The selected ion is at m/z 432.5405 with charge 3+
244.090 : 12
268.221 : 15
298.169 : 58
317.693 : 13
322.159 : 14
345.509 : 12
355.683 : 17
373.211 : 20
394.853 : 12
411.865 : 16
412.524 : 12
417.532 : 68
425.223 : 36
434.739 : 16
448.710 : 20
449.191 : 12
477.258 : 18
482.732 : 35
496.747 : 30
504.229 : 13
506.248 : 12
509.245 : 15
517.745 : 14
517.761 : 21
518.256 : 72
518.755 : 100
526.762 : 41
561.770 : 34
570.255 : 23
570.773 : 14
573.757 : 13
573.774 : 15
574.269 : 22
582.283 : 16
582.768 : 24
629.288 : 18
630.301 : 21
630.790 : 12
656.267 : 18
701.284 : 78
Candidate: [Carbamidomethyl]-GEADRDTYRR (0.35)
Observed mass: 1294.600 Da
Fragment annotation:
- 244.090: b2
- 298.169: y4²⁺
- 355.683: y5²⁺
- 425.223: y6-NH3²⁺
- 477.258: y3-NH3
- 482.732: y7-NH3²⁺
- 517.761: y8-H2O²⁺
- 518.256: y8-NH3²⁺
- 526.762: y8²⁺
- 582.283: y9-H2O²⁺
- 582.768: y9-NH3²⁺
- 701.284: b6

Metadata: organism=Homo sapiens. Conditions of this sample: strain: FreeStyle 293-F; material: cells; treatment: GIP (1-42); dose: 1 µM; time: 10 min. Cleaved with trypsin.